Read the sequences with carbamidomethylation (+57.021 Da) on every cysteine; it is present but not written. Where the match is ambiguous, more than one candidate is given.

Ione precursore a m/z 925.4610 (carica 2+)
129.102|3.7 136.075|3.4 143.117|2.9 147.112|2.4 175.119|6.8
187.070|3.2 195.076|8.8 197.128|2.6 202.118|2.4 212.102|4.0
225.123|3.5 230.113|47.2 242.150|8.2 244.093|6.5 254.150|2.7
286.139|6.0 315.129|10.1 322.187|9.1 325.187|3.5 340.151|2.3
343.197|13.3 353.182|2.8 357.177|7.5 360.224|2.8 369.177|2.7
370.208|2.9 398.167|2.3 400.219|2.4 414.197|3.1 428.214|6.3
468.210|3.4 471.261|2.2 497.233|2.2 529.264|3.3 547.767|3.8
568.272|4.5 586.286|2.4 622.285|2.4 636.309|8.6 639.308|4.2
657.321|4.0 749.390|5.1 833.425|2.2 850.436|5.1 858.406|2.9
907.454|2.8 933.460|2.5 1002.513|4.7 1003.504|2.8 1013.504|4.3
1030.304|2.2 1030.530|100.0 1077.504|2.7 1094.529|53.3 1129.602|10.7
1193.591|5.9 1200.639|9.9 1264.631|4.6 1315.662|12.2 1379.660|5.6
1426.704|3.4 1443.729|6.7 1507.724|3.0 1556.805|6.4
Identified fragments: y1 +R (175.119), y2 +F (322.187), y5 +GQE (636.309), y6 +L (749.390), y7 +T (850.436), y9 +PM[Oxidation] (1094.529), y9^2 (547.767), y10 +V (1193.591), y11 +A (1264.631), y12 +D (1379.660), y13 +Q (1507.724), b2 +TQ (230.113), b3 +L (343.197), b4 +Q (471.261), b5 +D (586.286), b6 +A (657.321), y9-CH4SO (1030.530), y9-NH3 (1077.504), y10-CH4SO (1129.602), y11-CH4SO (1200.639), y12-CH4SO (1315.662), y13-CH4SO (1443.729), y14-CH4SO (1556.805), b2-H2O (212.102), b3-H2O (325.187), b5-H2O (568.272), b6-H2O (639.308), a2 (202.118), internal-DA (187.070), internal-VP (197.128), internal-QL (242.150), internal-QD (244.093), internal-DAV (286.139), internal-QDA (315.129), internal-LQD (357.177), internal-QLQ (370.208), internal-TLGQ (400.219), internal-QDAV (414.197), internal-LQDA (428.214)
Candidate sequences:
1. TQLQDAVPM[Oxidation]TLGQEFR, 99%
PTMs: oxidation on M9 | Monoisotopic mass: 1848.9040 Da | Backbone bonds with an ion: 11 of 15 | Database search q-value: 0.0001 | Protein's organism: Escherichia coli | Residues the ladder does not order: T1-Q2, P8-M9, G12-E14

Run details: The origin of the sample is Escherichia coli. The digest was prepared with trypsin. For these measurements the instrument was Q Exactive and fragmentation was done by HCD.